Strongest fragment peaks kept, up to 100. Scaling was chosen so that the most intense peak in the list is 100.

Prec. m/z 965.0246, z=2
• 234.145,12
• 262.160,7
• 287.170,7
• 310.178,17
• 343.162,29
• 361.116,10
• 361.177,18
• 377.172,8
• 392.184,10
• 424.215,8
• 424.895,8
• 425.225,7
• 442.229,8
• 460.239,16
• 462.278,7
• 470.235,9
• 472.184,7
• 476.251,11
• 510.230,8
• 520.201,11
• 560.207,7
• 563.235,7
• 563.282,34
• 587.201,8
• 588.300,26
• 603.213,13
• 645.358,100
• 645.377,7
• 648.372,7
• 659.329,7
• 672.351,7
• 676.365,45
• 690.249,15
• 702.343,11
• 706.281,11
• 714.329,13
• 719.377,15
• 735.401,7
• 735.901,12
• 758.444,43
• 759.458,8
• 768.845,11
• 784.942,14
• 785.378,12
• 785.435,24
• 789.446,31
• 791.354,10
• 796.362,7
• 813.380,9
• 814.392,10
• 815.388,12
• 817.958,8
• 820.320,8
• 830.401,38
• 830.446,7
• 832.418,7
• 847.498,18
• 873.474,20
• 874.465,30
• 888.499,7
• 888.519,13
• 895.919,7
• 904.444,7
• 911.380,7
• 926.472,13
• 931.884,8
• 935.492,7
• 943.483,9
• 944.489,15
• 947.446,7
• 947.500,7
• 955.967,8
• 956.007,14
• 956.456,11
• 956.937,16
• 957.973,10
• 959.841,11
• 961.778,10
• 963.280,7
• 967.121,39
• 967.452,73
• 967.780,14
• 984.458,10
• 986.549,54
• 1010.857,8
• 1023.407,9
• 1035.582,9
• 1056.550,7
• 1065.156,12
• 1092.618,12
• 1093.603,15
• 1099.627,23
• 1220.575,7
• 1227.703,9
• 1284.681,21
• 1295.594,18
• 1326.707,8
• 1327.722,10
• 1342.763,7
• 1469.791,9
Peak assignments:
- y2, 234.145
- y6, 645.358
- y7, 758.444
- y8, 873.474
- y9, 986.549
- y10, 1099.627
- y11, 1227.703
- y13, 1469.791
- y13²⁺, 735.401
- y14²⁺, 784.942
- b4, 361.177
- b5, 460.239
- b6, 588.300
- b7, 702.343
- b8, 830.401
- b9, 943.483
- b10, 1056.550
- b12, 1284.681
- b4-H2O, 343.162
- b5-H2O, 442.229
- b8-NH3, 813.380
- b9-NH3, 926.472
- p-H2O²⁺, 956.007
- internal VQNQ, 470.235
- y13²⁺ M+1, 735.901
Best hit: SSSVVQNQLLDLPSNISK
How sure: 99%
Formula: C82H141N23O30
Error: +6.8 ppm
Share of listed intensity explained: 36%
Backbone bonds with an ion: 10 of 17
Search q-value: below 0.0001
Precursor neutral mass: 1928.035 Da

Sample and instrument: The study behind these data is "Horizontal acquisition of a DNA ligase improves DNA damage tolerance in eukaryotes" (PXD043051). The material is from Adineta vaga. Experimental condition: material: whole animal soluble protein extract. Protein cleavage by trypsin. Measured on timsTOF Pro.